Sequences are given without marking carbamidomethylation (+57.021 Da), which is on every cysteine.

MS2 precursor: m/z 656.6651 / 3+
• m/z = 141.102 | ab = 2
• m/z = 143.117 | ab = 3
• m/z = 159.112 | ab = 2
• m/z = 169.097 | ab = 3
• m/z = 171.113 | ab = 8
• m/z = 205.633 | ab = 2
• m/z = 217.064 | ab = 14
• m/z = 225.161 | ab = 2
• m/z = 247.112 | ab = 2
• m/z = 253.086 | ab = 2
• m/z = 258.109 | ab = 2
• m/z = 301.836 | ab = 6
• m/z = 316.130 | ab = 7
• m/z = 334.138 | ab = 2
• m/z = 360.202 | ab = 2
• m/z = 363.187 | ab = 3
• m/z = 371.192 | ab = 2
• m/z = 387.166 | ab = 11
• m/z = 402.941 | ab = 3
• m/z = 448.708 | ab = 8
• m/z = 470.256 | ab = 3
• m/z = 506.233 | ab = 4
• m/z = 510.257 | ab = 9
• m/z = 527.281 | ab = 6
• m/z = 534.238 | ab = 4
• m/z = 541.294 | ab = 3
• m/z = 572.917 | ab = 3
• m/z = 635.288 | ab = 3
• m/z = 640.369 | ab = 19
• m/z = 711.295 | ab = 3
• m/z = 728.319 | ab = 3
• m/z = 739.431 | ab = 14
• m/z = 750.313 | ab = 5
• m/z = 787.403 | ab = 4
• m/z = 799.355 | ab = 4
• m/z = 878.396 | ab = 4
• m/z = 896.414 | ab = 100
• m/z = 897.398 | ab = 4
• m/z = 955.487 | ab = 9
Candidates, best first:
* VAVQELVM[+15.9949]SVPAW[+31.9898]FTDK	90%
Mods: oxidation on M8 and dioxidation on W13
Theoretical neutral mass: 1966.9710 Da
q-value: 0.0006
From protein: Heat shock protein Hsp88 (SMACR_01721, A0A8S8ZYJ1)
Protein positions: 134-150
Observed mass: 1966.973 Da
Residues whose order the peaks leave open: V1-A2, V3-E5, M8-V10, T15-K17
What each peak is:
  141.10 internal-PA-CO
  143.12 a2
  169.10 internal-PA
  171.11 b2
  247.11 internal-VM[+15.9949]
  258.11 internal-QE
  363.19 y3
  371.19 internal-QEL
  387.17 internal-PAW[+31.9898]
  448.71 y7 2+
  470.26 internal-VQEL
  510.26 y4
  527.28 b5
  640.37 b6
  711.30 y5-NH3
  728.32 y5
  739.43 b7
  799.36 y6
  878.40 y7-H2O
  896.41 y7
  955.49 b9-H2O

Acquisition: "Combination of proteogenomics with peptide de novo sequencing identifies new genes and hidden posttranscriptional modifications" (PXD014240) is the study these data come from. This sample is of Sordaria macrospora origin. Experimental condition: strain: R19027 (wild type); genotype: wild type; genome: PRJNA391581; material: mycelium; time: 7 days; medium: BMM liquid medium; method: trypsin digestion, pH 8. Digestion enzyme: trypsin.